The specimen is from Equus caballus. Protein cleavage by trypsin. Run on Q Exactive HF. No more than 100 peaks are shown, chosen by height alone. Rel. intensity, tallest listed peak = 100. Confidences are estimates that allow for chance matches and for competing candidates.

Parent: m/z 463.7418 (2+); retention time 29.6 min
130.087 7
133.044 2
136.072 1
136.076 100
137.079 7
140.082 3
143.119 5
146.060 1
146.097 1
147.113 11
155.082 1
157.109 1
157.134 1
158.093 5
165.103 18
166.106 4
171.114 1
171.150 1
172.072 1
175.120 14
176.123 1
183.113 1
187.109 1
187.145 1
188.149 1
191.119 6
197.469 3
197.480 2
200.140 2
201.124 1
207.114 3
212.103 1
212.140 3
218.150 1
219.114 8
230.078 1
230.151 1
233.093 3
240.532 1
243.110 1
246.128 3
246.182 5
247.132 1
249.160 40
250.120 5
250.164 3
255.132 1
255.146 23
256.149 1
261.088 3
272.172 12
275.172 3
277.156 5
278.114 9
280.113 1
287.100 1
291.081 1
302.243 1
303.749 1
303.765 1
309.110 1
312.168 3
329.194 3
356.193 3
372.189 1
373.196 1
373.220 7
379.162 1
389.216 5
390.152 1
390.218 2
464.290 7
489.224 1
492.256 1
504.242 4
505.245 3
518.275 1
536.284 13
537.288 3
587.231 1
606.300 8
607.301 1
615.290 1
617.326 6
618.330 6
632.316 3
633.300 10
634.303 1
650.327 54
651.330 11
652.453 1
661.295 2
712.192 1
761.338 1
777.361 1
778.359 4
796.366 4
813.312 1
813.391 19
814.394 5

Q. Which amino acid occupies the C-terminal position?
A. R (arginine).

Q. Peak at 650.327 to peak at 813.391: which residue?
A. Observed difference: 163.064. Matching residue: tyrosine (Y). Residue mass: 163.063.

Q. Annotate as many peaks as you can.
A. 175.120 y1; 272.172 y2; 373.220 y3; 536.284 y4; 650.327 y5; 813.391 y6; 277.156 b2; 157.109 y1-H2O; 158.093 y1-NH3; 255.146 y2-NH3; 356.193 y3-NH3; 518.275 y4-H2O; 632.316 y5-H2O; 633.300 y5-NH3; 796.366 y6-NH3; 249.160 a2; 250.120 int(YN-CO); 278.114 int(YN); 379.162 int(NYT); 136.076 immonium Y; 137.079 immonium Y isotope; 176.123 y1 isotope; 250.164 a2 isotope; 256.149 y2-NH3 isotope; 537.288 y4 isotope; 634.303 y5-NH3 isotope; 651.330 y5 isotope; 814.394 y6 isotope

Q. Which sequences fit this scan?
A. LYNYTPR, firm

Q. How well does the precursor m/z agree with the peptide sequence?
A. +3.5 ppm, based on a calculated m/z of 463.7402.

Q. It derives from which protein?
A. Sorbin and SH3 domain containing 2 (SORBS2, A0A3Q2H6X9), residues 1152 to 1158.

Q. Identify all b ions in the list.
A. b2.

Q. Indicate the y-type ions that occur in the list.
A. y1, y2, y3, y4, y5 and y6.